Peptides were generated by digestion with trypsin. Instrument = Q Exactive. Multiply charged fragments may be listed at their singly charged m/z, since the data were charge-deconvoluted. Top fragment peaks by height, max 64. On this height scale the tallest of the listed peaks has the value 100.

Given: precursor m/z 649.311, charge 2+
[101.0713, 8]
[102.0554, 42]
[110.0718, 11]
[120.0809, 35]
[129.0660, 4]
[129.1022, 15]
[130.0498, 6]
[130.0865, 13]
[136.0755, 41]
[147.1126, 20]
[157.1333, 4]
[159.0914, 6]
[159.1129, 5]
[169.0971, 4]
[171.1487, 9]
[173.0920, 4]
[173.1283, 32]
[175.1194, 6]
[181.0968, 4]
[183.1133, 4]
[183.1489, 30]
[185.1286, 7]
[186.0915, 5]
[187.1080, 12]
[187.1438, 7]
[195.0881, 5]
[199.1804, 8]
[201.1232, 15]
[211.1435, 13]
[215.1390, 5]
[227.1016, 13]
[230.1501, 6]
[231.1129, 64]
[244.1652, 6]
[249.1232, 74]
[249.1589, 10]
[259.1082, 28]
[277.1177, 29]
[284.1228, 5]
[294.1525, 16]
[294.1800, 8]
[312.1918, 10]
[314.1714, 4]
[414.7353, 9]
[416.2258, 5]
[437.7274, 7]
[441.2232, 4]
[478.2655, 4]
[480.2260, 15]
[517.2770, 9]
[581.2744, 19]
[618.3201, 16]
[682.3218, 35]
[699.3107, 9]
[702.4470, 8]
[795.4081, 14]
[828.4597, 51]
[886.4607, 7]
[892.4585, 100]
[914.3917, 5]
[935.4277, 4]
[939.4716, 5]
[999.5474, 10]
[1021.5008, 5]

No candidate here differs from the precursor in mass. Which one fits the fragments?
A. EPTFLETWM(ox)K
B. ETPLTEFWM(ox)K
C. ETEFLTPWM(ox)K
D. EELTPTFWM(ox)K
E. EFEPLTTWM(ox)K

E, namely EFEPLTTWM(ox)K. The b and y ions that match come to 5 for A, 3 for B, 3 for C, 3 for D and 8 for E.

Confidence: 99%
Annotation:
y7+ 892.46
a2+ 249.12
y7-CH4SO+ 828.46
a1+ 102.06
y5+ 682.32
F immonium 120.08
int. PL-CO 183.15
b2+ 277.12
b2-H2O+ 259.11
y1+ 147.11
y4+ 581.27
y5-CH4SO+ 618.32
y3+ 480.23
y1-H2O+ 129.10
y6+ 795.41
int. EP 227.10
y1-NH3+ 130.09
int. PL 211.14
int. PLT 312.19
y4-CH4SO+ 517.28
int. PLT-H2O 294.18
int. LT-CO 187.14
y7-H2O++ 437.73
W immonium 159.09
y2-CH4SO+ 230.15
int. LT 215.14
y3-CH4SO+ 416.23
y8+ 1021.50